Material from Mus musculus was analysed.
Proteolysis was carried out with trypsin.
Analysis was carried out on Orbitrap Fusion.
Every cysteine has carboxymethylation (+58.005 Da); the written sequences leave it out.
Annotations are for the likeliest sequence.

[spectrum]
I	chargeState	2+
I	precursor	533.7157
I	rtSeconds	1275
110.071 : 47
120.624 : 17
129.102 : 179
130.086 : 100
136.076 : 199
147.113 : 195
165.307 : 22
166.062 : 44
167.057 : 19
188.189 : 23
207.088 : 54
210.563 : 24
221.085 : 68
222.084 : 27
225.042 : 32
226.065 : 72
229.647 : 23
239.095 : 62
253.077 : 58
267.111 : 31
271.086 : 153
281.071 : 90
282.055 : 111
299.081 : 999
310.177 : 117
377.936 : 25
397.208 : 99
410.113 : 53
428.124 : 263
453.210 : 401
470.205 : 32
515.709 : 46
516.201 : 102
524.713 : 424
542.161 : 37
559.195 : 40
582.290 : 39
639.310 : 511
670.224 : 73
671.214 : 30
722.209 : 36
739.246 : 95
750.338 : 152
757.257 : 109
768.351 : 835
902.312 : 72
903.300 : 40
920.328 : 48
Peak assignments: 299.081 (b2) | 768.351 (y7) | 639.310 (y6) | 524.713 (parent-H2O(2+)) | 453.210 (y8(2+)) | 428.124 (b3) | 136.076 (Y immonium) | 147.113 (y1) | 129.102 (y1-H2O) | 271.086 (a2) | 750.338 (y7-H2O) | 310.177 (y2) | 757.257 (b7) | 130.086 (y1-NH3) | 397.208 (y3) | 739.246 (b7-H2O) | 281.071 (b2-H2O) | 670.224 (b6) | 902.312 (b8-H2O) | 410.113 (b3-H2O) | 920.328 (b8) | 110.071 (H immonium) | 903.300 (b8-NH3) | 582.290 (y5) | 267.111 (internal HE)
What it could be: {"CHEGGQSYK": 0.99}
Mods: only the fixed ones | Formula: C43H63N13O17S | Theoretical neutral mass: 1065.4186 Da | Precursor error: -1.6 ppm | Intensity explained: 84% | Bonds covered: 7 of 8 | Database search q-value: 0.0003 | Species: Mus musculus